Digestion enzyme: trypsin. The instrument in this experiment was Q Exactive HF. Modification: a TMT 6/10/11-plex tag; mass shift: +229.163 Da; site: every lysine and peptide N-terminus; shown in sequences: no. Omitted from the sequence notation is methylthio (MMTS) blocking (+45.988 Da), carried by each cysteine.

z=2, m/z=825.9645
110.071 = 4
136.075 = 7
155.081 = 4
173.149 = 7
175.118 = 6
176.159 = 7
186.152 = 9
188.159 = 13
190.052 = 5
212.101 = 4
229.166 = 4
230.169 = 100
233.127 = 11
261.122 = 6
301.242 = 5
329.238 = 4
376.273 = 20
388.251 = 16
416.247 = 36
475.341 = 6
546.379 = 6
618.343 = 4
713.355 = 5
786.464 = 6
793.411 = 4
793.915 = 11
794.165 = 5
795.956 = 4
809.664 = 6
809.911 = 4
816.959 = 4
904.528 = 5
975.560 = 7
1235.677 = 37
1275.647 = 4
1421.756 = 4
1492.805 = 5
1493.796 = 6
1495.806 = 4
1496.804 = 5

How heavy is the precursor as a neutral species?
Neutral mass: 1649.914 Da; formula: (m/z − 1.00728) × 2.

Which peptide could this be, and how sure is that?
WPYAGTAEAVK, probability 0.99

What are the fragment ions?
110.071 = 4 none
136.075 = 7 imm(Y)
155.081 = 4 none
173.149 = 7 none
175.118 = 6 none
176.159 = 7 none
186.152 = 9 none
188.159 = 13 none
190.052 = 5 none
212.101 = 4 none
229.166 = 4 none
230.169 = 100 whole tag
233.127 = 11 none
261.122 = 6 none
301.242 = 5 none
329.238 = 4 none
376.273 = 20 y1
388.251 = 16 a1
416.247 = 36 b1
475.341 = 6 y2
546.379 = 6 y3
618.343 = 4 y10++
713.355 = 5 none
786.464 = 6 none
793.411 = 4 none
793.915 = 11 none
794.165 = 5 none
795.956 = 4 none
809.664 = 6 none
809.911 = 4 none
816.959 = 4 precursor-H2O++
904.528 = 5 y7
975.560 = 7 y8
1235.677 = 37 y10
1275.647 = 4 b10
1421.756 = 4 none
1492.805 = 5 none
1493.796 = 6 none
1495.806 = 4 none
1496.804 = 5 none

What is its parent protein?
ES1 protein homolog, mitochondrial (P56571, Rattus norvegicus), residues 202 to 212; the same sequence is also encoded elsewhere (other genes: 1).